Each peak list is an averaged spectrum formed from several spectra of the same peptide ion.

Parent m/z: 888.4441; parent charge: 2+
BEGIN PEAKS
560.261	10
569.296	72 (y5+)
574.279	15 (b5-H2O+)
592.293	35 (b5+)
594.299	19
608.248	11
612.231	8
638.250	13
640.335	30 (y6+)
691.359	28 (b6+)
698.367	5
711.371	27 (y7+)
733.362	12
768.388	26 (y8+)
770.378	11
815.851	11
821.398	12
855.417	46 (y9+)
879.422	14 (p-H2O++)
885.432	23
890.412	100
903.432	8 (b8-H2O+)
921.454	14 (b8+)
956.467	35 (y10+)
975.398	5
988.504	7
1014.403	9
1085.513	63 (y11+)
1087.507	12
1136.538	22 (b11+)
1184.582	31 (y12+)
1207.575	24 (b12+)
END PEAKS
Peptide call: IVYSEVETSGAAPEPAR
Confidence in the match: secure
Modifications: none
Formula: C77H122N20O28
Matched intensity: 65%
Bonds covered: 8 of 16
Residues whose order the peaks leave open: I1-E5, P13-R17

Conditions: The sample was sourced from Zea mays. Fragmentation technique: CID.